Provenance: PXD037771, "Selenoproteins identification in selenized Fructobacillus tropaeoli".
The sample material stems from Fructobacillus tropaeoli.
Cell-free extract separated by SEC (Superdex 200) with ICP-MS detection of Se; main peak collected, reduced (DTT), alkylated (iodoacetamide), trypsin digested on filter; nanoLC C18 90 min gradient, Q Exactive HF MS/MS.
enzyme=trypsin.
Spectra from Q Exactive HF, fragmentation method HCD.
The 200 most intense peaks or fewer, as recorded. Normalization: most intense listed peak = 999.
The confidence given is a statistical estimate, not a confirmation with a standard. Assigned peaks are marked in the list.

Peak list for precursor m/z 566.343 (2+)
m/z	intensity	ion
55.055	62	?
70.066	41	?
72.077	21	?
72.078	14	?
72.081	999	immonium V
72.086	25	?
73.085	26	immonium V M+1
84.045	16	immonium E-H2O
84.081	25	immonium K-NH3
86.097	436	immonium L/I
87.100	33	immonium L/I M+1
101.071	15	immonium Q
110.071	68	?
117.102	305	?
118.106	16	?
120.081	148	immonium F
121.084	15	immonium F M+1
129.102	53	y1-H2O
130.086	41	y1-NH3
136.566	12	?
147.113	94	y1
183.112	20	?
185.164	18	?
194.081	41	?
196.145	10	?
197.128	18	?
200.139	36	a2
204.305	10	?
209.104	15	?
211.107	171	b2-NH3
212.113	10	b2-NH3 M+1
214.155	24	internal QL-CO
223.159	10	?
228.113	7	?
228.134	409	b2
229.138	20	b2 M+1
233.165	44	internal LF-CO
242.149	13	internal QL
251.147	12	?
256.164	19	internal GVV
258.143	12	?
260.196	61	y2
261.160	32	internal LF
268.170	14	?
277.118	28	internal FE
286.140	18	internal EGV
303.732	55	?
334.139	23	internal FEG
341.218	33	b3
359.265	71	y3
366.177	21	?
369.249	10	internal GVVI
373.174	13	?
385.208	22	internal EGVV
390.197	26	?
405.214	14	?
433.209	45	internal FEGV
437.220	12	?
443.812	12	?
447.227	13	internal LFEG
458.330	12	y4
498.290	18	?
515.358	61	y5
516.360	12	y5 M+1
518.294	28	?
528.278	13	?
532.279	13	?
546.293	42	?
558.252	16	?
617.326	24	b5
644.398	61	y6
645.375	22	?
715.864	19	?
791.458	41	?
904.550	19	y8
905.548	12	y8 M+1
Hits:
  VQLFEGVVIK	99%
Modifications: none; Elemental formula: C54H90N12O14; Calculated monoisotopic mass: 1130.6699 Da; Explained intensity: 74%; Backbone bonds with an ion: 8 of 9; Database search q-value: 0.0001; From protein: Large ribosomal subunit protein bL19 (rplS, A0A3F3GX72); Position in protein: 42-51; Organism: Fructobacillus tropaeoli